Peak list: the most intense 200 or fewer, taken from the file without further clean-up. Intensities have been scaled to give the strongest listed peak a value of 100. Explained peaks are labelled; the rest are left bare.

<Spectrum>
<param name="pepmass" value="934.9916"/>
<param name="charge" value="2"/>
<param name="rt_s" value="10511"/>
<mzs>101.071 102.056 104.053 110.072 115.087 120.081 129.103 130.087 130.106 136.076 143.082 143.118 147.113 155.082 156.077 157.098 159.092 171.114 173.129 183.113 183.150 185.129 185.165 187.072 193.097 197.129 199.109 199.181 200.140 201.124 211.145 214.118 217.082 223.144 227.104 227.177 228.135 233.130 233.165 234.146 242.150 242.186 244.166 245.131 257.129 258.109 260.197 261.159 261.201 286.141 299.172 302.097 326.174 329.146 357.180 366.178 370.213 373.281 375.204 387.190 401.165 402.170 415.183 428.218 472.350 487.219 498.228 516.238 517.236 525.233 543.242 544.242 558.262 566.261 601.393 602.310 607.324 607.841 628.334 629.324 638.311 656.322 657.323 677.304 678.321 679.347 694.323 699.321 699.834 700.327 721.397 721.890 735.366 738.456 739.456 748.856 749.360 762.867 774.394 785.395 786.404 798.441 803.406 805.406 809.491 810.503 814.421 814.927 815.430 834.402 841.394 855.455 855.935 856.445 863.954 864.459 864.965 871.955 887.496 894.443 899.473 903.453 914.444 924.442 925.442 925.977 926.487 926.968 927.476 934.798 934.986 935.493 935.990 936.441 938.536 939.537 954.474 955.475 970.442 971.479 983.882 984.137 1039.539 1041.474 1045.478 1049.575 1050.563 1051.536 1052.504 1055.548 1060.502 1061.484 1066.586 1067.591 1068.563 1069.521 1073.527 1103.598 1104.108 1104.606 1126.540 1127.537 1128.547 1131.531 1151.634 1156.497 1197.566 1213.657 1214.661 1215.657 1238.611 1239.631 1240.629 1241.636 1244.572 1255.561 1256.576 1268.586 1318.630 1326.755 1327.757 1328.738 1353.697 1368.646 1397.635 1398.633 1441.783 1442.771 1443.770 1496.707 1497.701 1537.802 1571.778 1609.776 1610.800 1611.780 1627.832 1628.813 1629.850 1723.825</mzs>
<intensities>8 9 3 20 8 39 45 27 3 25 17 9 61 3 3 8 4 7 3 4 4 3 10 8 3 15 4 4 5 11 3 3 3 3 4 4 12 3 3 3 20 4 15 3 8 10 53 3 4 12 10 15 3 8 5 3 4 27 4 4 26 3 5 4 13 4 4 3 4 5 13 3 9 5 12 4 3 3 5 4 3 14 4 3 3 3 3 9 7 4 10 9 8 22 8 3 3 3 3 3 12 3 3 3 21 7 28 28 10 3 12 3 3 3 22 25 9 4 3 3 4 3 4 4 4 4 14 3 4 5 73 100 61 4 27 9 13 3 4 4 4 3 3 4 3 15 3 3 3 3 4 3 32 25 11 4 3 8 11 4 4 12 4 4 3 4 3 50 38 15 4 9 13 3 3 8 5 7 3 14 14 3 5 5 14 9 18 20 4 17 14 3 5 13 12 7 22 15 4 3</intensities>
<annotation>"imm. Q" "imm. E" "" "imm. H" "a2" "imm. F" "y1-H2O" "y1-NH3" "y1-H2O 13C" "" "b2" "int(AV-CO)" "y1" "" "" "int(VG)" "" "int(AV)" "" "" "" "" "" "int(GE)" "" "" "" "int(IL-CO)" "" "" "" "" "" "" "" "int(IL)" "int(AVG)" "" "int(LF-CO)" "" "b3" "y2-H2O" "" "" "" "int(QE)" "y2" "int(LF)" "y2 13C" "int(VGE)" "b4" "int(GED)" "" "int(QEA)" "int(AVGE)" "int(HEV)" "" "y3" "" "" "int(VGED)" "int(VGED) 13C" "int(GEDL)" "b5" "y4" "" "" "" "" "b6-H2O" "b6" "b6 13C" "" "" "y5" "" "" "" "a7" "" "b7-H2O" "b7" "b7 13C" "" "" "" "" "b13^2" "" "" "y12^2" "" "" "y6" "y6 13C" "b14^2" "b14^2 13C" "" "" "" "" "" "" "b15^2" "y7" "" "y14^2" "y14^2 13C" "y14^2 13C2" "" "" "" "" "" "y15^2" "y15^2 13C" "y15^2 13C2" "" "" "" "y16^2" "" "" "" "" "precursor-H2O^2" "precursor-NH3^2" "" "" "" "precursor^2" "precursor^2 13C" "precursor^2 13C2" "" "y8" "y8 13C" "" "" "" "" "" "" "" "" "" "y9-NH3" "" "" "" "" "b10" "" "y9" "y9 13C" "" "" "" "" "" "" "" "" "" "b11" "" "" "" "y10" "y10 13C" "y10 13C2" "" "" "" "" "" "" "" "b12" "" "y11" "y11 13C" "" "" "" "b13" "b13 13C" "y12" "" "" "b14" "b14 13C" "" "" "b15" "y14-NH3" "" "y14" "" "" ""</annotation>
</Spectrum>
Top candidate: AAVGEDLFQEAHEVILK, 99%
Modified residues: none
Elemental formula: C84H133N21O27
Theoretical neutral mass: 1867.9680 Da
Mass error: +0.4 ppm
Protein: Glutathione S-transferase theta-1 (GSTT1, P30711)
Protein positions: 200-216
Observed mass: 1867.969 Da

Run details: The sample was prepared from Homo sapiens. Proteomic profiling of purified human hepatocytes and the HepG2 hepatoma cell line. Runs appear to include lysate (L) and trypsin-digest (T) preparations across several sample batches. Recorded for this sample: method: Q Exactive, LC-MS/MS. Frag. method: HCD.